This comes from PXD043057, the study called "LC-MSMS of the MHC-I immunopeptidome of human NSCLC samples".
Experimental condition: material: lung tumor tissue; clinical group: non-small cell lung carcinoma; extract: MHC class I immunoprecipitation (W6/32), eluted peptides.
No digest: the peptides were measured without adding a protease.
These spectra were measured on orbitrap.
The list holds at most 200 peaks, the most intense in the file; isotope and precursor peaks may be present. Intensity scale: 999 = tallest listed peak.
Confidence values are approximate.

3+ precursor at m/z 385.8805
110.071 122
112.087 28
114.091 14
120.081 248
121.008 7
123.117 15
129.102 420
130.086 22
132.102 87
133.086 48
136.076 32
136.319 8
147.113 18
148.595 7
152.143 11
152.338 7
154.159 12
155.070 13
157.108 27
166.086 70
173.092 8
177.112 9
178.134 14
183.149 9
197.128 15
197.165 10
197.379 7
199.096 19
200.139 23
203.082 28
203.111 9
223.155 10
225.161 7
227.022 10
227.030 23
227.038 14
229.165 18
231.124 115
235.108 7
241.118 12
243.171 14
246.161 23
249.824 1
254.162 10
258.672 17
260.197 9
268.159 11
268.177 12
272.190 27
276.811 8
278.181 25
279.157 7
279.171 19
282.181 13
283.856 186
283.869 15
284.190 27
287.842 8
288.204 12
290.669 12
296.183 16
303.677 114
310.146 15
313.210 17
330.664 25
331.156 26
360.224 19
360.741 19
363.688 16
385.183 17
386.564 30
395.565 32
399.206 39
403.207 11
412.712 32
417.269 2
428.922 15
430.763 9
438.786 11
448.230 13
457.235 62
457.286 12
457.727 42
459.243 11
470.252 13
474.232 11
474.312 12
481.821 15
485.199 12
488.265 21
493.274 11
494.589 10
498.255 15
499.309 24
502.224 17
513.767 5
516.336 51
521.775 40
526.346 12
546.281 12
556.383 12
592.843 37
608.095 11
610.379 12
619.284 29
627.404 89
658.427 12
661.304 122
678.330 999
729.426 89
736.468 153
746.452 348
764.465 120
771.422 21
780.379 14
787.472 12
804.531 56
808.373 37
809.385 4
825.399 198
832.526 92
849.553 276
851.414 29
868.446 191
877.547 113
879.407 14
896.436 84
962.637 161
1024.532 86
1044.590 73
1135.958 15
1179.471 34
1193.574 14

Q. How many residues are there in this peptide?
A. It contains 9 residues.

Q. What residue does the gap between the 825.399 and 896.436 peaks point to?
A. That is a gap of 71.037, so it matches alanine (A) (residue mass 71.037).

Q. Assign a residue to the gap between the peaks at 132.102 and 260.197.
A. Observed difference: 128.095. Matching residue: lysine (K). Residue mass: 128.095.

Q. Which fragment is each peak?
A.
112.087,R-NH3 immonium
114.091,y1-H2O
120.081,F immonium
132.102,y1
136.076,Y immonium
148.595,b2-NH3^2
157.108,b2^2
243.171,y2-NH3
260.197,y2
296.183,b2-NH3
313.210,b2
330.664,b5-H2O^2
331.156,b5-NH3^2
459.243,b3-NH3
546.281,b4-NH3
661.304,b5-NH3
678.330,b5
808.373,b6-NH3
825.399,b6
868.446,a7
879.407,b7-NH3
896.436,b7
1024.532,b8

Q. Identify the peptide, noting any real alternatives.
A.
#1 RRYSDFAKL | 98%
Probable co-eluting peptide: RRSVKHILF, charge 3, m/z 385.91; its peaks: y1 166.086, y2 279.171, b4 499.309, b5 627.404, b6 764.465, b7 877.547